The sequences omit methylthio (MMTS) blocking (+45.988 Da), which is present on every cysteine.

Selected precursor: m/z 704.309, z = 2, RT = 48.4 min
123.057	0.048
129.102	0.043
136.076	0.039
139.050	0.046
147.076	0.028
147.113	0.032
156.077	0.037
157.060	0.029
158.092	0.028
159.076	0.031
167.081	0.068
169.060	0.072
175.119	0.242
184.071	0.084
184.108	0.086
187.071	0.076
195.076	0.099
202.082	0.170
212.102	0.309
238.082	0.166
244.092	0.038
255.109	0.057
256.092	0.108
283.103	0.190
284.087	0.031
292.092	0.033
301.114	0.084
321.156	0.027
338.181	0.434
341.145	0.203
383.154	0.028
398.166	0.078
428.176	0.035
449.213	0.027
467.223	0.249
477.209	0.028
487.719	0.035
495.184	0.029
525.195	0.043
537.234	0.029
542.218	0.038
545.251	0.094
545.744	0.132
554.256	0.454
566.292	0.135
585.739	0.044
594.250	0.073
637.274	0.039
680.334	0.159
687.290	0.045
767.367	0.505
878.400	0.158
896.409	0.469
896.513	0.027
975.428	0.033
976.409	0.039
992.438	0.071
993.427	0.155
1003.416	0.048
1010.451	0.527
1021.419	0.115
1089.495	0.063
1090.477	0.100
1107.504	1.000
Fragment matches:
ion	m/z
y1	175.119
y2	338.181
y3	467.223
y4	566.292
y5	680.334
y6	767.367
y7	896.409
y8	1010.451
y9	1107.504
y9^2+	554.256
b2	187.071
b3	301.114
b4	398.166
y1-NH3	158.092
y2-NH3	321.156
y3-H2O	449.213
y7-H2O	878.400
y8-H2O	992.438
y8-NH3	993.427
y9-H2O	1089.495
y9-NH3	1090.477
y9-H2O^2+	545.251
y9-NH3^2+	545.744
b2-H2O	169.060
b3-H2O	283.103
b3-NH3	284.087
b5-NH3	495.184
a2	159.076
internal SN-H2O	184.071
internal NP-CO	184.108
internal SN	202.082
internal NP	212.102
internal NE	244.092
internal PNE	341.145
internal PNES	428.176
internal PNESN	542.218
immonium Y	136.076
Call: (ac)-GSNPNESNVEYR
Probability correct: 0.99
Modifications: acetylation on the N-terminus | Chemical formula: C57H86N18O24 | Theoretical neutral mass: 1406.6062 Da | Neutral mass: 1406.603 Da

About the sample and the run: In terms of species, the sample is from Marchantia polymorpha. Proteolysis: trypsin. How were the spectra acquired? On Orbitrap Exploris 480, using HCD.